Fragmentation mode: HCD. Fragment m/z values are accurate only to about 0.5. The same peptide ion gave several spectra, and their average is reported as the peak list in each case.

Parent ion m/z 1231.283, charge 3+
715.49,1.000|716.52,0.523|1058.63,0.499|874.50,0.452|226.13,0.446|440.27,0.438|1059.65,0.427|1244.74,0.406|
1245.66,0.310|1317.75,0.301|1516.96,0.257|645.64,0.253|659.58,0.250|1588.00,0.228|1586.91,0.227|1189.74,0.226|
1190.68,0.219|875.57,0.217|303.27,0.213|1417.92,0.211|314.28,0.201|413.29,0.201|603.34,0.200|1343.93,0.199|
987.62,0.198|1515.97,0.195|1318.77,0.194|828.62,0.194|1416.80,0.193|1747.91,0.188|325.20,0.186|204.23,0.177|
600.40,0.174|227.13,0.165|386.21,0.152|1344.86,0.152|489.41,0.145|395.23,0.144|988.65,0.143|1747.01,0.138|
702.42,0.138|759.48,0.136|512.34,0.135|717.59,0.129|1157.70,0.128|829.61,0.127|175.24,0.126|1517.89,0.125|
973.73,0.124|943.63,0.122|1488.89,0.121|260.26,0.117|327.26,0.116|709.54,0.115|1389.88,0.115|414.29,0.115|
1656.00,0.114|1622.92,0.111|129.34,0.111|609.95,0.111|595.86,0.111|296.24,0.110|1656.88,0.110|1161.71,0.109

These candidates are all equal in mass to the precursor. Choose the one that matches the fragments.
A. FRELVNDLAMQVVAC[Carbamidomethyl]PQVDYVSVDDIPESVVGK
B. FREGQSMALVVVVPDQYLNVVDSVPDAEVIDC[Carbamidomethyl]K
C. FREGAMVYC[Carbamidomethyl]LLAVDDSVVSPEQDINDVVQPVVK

A, FRELVNDLAMQVVAC[Carbamidomethyl]PQVDYVSVDDIPESVVGK. Per candidate, the matched b and y ions number 24 for A, 4 for B and 0 for C.

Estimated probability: 99%
Fragment annotation: y2 (204.23), y3 (303.27), y5 (489.41), y7 (715.49), y8 (828.62), y9 (943.63), y11 (1157.70), y12 (1244.74), y13 (1343.93), y18++ (973.73), b6 (759.48), b7 (874.50), b8 (987.62), b10 (1189.74), b11++ (659.58), b12 (1416.80), b13 (1515.97), b14 (1586.91), b15 (1747.01), y6-H2O (600.40), a10 (1161.71), y10 or b9 (1058.63), y7 13C (716.52), y8 13C (829.61), b7 13C (875.57), b8 13C (988.65), y12 13C (1245.66), y13 13C (1344.86), b12 13C (1417.92), b14 13C (1588.00)